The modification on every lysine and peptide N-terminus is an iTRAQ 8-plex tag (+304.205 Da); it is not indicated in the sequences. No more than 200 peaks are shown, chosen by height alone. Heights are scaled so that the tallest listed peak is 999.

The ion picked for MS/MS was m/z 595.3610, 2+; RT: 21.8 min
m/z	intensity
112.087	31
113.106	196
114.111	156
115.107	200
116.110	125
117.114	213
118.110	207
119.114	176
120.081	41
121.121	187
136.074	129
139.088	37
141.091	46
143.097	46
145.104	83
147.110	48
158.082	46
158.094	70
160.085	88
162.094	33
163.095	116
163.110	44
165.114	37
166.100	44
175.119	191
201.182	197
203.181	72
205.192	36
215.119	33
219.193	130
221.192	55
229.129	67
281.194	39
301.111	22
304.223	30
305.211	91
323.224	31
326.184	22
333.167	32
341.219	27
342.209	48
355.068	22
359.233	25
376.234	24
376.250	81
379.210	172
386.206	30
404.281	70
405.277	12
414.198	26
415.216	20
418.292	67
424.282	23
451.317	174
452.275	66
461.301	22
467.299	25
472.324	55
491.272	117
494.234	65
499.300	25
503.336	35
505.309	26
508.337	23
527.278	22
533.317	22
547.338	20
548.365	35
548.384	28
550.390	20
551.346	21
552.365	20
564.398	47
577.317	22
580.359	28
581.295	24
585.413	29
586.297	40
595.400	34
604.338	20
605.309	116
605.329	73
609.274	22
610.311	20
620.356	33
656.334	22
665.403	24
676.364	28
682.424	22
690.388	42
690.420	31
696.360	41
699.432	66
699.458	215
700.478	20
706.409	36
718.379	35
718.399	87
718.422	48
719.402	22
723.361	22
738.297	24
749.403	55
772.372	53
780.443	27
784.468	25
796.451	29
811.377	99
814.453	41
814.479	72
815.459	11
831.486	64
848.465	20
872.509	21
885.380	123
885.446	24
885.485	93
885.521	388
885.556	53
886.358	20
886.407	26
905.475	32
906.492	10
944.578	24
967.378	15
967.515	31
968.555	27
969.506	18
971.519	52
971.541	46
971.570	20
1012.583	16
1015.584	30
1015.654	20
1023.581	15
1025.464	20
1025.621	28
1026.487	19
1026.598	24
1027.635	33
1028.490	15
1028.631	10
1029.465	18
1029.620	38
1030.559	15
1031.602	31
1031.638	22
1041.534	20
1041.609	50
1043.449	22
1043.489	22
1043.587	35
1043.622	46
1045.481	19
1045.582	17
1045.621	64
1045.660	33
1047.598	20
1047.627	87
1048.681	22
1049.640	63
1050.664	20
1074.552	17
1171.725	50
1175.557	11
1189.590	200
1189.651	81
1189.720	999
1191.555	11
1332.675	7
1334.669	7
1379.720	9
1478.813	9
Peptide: ADNILLAR
Estimated probability: 0.99
Alternatives: n/a
Modified residues: only the fixed ones | Elemental formula: C45[13C]7H92N15[15N]O15 | Theoretical neutral mass: 1188.7133 Da | Precursor error: -4.9 ppm | Intensity explained: 39% | Source protein: Transcriptional regulator (TEU_03505, A0A097QSM3) | Neutral mass: 1188.707 Da | Stretches of unproven order: none
Fragment annotation:
Imm-R-17	112.087
tag reporter	113.106
tag reporter	114.111
tag reporter	115.107
tag reporter	116.110
tag reporter	117.114
tag reporter	118.110
tag reporter	119.114
tag reporter	121.121
y1-17	158.094
y1	175.119
y2-17	229.129
whole tag	305.211
y3-17	342.209
b1	376.250
y4	472.324
b2	491.272
a3	577.317
y5	585.413
b3	605.329
y6-17	682.424
y6	699.458
b4	718.399
b4 M+1	719.402
b5-17	814.453
y7	814.479
b5-17 M+1	815.459
b5	831.486
b6	944.578
prec	1189.720

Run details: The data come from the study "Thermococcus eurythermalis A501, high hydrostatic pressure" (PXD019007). In terms of species, the sample is from Thermococcus eurythermalis. Recorded for this sample: strain: A501; material: cells; medium: Thermococcales rich medium; genome: CP008887-CP008888. Protein digestion was performed with trypsin. The peptides were measured on TripleTOF 5600.